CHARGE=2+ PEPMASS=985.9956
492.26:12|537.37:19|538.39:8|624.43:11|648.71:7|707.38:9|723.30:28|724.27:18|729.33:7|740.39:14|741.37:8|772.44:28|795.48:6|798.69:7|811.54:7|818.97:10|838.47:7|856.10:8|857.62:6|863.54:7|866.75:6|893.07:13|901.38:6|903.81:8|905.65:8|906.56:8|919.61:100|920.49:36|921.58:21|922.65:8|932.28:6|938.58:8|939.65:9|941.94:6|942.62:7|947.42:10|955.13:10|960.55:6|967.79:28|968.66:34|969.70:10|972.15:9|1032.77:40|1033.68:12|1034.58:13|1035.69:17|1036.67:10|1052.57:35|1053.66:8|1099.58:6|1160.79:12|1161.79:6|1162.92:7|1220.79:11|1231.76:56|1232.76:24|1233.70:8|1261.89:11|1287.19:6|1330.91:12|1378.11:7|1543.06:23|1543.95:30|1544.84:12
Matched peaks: y4 537.37; y8 919.61; y9 1032.77; y10 1160.79; y11 1231.76; y12 1330.91; y14 1543.06; y16²⁺ 893.07; b7 740.39; b8 811.54; b9 939.65; b10 1052.57; b6-NH3 624.43; b10-H2O 1034.58; y4 13C 538.39; b7 13C 741.37; y8 13C 920.49; y9 13C 1033.68; b10 13C 1053.66; y10 13C 1161.79; y11 13C 1232.76
Rank 1: ADNQPDVAQLPVSVFQDK, probability 99%
Modified residues: none | Calculated mass: 1969.9745 Da | Backbone bonds with an ion: 8 of 17 | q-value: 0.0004 | Protein: Beta-glucosidase (SAMN02745229_00733, A0A1M5U735) | Residues whose order the peaks leave open: A1-D2, N3-Q4, P5-D6, P11-V14, F15-K18

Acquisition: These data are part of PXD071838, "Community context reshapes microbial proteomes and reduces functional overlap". Seven gut bacterial species were grown in YCFA medium with wheat straw fiber or fructose as single cultures, pairwise cultures and four-member consortia to test how community partners reshape each species' proteome. Cell pellets and culture supernatants were profiled by GeLC-MS/MS or fractionated shotgun proteomics. Proteolytic enzyme: trypsin. The method of fragmentation was CID. MS2 resolution: low (0.5 m/z tolerance).